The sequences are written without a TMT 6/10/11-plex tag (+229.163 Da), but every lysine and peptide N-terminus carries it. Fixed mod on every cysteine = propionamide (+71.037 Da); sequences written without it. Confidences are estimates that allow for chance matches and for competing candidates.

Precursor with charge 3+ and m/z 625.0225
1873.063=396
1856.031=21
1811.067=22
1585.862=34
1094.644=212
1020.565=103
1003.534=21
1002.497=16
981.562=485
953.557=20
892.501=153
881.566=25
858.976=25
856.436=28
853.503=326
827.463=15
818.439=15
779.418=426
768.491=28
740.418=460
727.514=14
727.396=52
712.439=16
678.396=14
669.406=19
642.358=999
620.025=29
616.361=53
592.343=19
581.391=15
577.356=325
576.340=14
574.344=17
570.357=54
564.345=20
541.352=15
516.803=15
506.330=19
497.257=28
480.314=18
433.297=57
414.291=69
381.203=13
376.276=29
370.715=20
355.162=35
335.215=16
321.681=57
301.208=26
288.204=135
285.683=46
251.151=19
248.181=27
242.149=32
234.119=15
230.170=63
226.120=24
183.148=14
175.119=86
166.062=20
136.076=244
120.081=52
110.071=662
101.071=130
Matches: {"ALYYLQIHPQELR": "confident"}
Chemical formula: C85[13C]4H138N21[15N]O22; Calculated monoisotopic mass: 1872.0461 Da; Precursor mass error: -0.2 ppm; Share of listed intensity explained: 86%; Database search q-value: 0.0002; Protein match: DNA damage-binding protein 1 (Ddb1, Q3U1J4); Species: Mus musculus
Labelled peaks: 175.119 -> y1, 288.204 -> y2, 642.358 -> y5, 321.681 -> y5++, 779.418 -> y6, 892.501 -> y7, 1020.565 -> y8, 301.208 -> b1, 414.291 -> b2, 577.356 -> b3, 740.418 -> b4, 853.503 -> b5, 981.562 -> b6, 1094.644 -> b7, 616.361 -> b8++, 1585.862 -> b11, 381.203 -> y6-H2O++, 1003.534 -> y8-NH3, 1873.063 -> prec, 226.120 -> int(PQ), 242.149 -> int(LQ), 251.151 -> int(IH), 355.162 -> int(PQE), 101.071 -> Q immonium, 110.071 -> H immonium, 136.076 -> Y immonium, 230.170 -> intact tag

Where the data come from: Sample: Mus musculus. Myelin purified from brain by sucrose gradient; acetone precipitation, DTT reduction, acrylamide alkylation, trypsin digestion, TMTsixplex labelling, OFFGEL fractionation (12 fractions), StageTip desalting; Easy-nLC C18 60 min gradient, Orbitrap Velos HCD top10. The sample: material: brain myelin; mixed conditions: wild type and FA2H knockout at 6, 13 and 17 months. Proteolysis was carried out with trypsin. MS used: LTQ Orbitrap Velos. Charge deconvolution was applied to those fragments whose charge was readable.